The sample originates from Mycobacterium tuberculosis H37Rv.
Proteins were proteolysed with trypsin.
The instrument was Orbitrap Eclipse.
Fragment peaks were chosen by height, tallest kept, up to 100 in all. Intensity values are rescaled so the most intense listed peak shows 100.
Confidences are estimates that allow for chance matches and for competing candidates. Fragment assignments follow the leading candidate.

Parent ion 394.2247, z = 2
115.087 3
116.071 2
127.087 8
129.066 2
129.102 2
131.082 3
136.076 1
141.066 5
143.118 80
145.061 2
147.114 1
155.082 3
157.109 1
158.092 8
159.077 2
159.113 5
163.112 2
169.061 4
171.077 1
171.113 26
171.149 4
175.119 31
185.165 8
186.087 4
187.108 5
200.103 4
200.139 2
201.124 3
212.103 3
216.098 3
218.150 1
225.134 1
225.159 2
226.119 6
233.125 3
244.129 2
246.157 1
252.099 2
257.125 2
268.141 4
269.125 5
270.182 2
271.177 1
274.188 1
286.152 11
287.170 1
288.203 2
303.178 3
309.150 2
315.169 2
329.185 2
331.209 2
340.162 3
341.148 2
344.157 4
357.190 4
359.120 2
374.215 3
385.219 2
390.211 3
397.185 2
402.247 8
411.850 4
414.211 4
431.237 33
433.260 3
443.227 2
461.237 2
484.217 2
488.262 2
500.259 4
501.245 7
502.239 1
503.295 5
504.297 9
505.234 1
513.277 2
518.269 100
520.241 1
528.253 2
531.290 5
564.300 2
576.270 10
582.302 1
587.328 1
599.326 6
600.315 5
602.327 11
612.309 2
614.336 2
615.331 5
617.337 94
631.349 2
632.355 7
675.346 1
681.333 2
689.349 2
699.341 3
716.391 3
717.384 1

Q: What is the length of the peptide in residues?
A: Number of residues: 8.

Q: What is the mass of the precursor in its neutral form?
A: That works out to 786.435 Da: (m/z − 1.00728) × 2.

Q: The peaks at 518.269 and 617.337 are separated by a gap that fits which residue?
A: It works out to 99.068, which fits valine (V) (residue mass 99.068).

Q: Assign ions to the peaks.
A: {"518.269": "y5", "617.337": "y6", "143.118": "a2", "431.237": "y4", "175.119": "y1", "171.113": "b2", "286.152": "y2-17", "158.092": "y1-17", "501.245": "y5-17", "599.326": "y6-18", "226.119": "VSG-18 internal", "159.113": "VS-28 internal", "600.315": "y6-17", "187.108": "VS internal", "500.259": "y5-18", "414.211": "y4-17", "200.103": "AQ internal", "344.157": "SGAQ internal", "357.190": "y3-17", "374.215": "y3", "216.098": "SGA internal", "303.178": "y2", "385.219": "p-18(2+)", "315.169": "VSGA internal", "257.125": "GAQ internal", "270.182": "b3", "145.061": "SG internal", "129.066": "GA internal", "244.129": "VSG internal", "157.109": "y1-18"}

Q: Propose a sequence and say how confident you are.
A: AVVSGAQR
Conf.: 99%

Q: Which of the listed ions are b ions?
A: b2 and b3.

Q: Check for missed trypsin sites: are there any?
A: None.